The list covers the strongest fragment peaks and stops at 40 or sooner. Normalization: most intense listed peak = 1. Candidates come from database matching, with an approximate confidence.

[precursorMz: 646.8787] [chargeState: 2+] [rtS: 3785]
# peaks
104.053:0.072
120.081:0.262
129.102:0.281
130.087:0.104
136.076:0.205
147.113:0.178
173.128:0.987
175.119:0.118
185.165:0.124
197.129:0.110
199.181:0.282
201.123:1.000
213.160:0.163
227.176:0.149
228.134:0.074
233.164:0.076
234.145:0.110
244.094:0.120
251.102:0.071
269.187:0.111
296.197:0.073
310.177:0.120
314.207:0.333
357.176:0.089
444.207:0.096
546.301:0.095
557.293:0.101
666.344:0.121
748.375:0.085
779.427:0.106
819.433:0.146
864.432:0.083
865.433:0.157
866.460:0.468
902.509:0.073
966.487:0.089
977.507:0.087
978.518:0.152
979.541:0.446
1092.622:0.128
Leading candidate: SLILSINEIYK
Posterior probability: 99%
Calculated mass: 1291.7388 Da | Error: +3.2 ppm | Explained intensity: 70% | Order not shown by the fragments: S1-L2, N7-I9
Assignments: {"y1-H2O": 129.102, "y1-NH3": 130.087, "Y immonium": 136.076, "y1": 147.113, "a2": 173.128, "internal-LI-CO": 199.181, "b2": 201.123, "internal-LI": 227.176, "internal-IN": 228.134, "internal-NE": 244.094, "b3-H2O": 296.197, "y2": 310.177, "b3": 314.207, "internal-INE": 357.176, "internal-SINE": 444.207, "y5": 666.344, "y6": 779.427, "y7": 866.460, "y8": 979.541, "y9": 1092.622}

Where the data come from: The material is from Maribacter sp. MAR_2009_72. Sample conditions: strain: MAR_2009_72 (DSM 29384); material: cells; medium: HaHa_100V with 0.3 g/L casamino acids; treatment: galactose; dose: 2 g/L; time: harvest at OD600 0.25. Digest: trypsin. Spectra were recorded on Q Exactive HF using HCD fragmentation.